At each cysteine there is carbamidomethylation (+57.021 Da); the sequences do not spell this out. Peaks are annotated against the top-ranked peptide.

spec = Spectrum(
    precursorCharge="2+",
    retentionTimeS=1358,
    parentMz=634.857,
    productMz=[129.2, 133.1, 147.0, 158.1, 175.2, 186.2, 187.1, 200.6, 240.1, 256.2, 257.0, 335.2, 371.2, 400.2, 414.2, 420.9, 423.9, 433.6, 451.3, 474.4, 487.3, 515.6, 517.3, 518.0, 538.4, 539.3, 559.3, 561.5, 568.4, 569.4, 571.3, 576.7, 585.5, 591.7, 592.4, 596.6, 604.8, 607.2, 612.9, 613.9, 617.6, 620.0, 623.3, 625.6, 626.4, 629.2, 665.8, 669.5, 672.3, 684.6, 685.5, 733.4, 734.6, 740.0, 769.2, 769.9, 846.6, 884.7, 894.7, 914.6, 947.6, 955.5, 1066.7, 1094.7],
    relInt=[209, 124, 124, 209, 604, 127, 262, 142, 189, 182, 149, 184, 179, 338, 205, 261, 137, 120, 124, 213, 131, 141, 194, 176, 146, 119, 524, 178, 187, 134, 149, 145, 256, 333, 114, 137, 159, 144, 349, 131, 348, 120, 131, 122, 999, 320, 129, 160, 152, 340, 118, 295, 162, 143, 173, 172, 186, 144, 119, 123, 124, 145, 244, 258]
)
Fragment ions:
ion	m/z
y1	175.2
y4	474.4
y6	684.6
y7++	420.9
b2	186.2
b6	585.5
b9	894.7
b11	1094.7
y2-H2O	256.2
y10-NH3 or a11	1066.7
y6 13C	685.5
Best match: NAGGERPLVTVR (near certain)
Modifications: none
Formula: C53H93N19O17
Monoisotopic mass: 1267.6997 Da
Matched intensity: 21%
Cleavages seen: 6 of 11
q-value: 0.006
Source protein: Uncharacterized protein (BK022_03240, A0A1S1PB00)
Residues: 11-22
Protein's organism: Methylorubrum extorquens

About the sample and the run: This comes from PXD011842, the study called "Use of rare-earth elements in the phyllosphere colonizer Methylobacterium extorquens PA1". The sample comes from Methylorubrum extorquens PA1. The sample: strain: PA1; material: bacterial cells. Digestion of the proteins employed trypsin. The fragmentation method was HCD, and the measurements were made on Orbitrap Fusion. Fragment masses are of low resolution, good to about 0.5 m/z.